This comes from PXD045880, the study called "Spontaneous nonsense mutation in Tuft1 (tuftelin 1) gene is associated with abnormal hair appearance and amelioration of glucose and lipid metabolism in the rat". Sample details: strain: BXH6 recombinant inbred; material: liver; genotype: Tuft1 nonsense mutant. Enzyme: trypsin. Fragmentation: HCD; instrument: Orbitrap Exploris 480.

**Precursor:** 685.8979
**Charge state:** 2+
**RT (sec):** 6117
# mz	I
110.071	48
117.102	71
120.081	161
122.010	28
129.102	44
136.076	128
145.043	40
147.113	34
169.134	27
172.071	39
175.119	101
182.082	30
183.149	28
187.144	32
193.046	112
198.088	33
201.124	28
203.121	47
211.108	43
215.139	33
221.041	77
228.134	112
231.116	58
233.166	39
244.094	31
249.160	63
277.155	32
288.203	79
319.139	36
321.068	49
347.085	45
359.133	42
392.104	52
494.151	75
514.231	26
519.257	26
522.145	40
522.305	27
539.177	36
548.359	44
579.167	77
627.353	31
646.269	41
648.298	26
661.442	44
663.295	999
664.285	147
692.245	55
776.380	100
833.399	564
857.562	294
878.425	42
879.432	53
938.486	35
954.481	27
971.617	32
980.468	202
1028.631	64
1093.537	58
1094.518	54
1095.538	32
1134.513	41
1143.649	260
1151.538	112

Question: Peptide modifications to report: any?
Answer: No modifications to list.

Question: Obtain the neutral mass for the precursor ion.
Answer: Multiplying (m/z − 1.00728) by 2 gives a neutral mass of 1369.781 Da.

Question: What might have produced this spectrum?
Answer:
1. VQDGNPVILLFR, high

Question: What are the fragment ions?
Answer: y1 = 175.119; y4 = 548.359; y5 = 661.442; y7 = 857.562; y8 = 971.617; y9 = 1028.631; y10 = 1143.649; b2 = 228.134; b5 = 514.231; y11-18^2+ = 627.353; b2-17 = 211.108; immonium F = 120.081